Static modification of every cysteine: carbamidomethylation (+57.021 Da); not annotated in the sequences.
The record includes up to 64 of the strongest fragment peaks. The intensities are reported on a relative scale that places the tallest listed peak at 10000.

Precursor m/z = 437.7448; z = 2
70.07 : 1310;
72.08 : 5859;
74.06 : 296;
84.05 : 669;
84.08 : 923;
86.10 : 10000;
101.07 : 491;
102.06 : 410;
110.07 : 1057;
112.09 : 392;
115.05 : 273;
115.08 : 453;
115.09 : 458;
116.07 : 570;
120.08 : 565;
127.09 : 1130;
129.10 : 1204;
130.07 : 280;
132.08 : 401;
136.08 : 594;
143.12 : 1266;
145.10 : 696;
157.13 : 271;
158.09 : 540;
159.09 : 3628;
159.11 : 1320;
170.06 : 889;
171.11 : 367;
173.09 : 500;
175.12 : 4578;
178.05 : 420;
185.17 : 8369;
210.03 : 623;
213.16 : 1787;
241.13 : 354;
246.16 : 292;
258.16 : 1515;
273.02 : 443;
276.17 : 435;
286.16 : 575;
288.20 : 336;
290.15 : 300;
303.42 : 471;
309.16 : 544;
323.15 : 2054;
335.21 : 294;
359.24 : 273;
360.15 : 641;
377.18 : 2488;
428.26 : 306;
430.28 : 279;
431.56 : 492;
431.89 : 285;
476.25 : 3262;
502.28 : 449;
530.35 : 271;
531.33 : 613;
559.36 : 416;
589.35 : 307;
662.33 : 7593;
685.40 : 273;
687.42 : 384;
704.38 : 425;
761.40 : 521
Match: LVWVSDR
Est. probability: 0.99
Not ruled out: none found
Modifications: none | Theoretical neutral mass: 873.4709 Da | Intensity explained: 68% | Bond coverage: 6 of 6 | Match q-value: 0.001 | Organism: Candidatus Nitrospira | Neutral mass: 873.475 Da | Order not shown by the fragments: none
Interpreted peaks: y1 = 175.12, y2 = 290.15, y3 = 377.18, y4 = 476.25, y5 = 662.33, y6 = 761.40, b2 = 213.16, y1-NH3 = 158.09, y3-NH3 = 360.15, y5-NH3^2 = 323.15, a2 = 185.17, int VW-CO = 258.16, int VW = 286.16, immonium V = 72.08, immonium L/I = 86.10, immonium R-NH3 = 112.09, immonium W = 159.09

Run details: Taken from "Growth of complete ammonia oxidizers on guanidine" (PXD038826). Species of origin: Candidatus Nitrospira inopinata. The digest was prepared with trypsin. Instrument and fragmentation method: Q Exactive HF, HCD.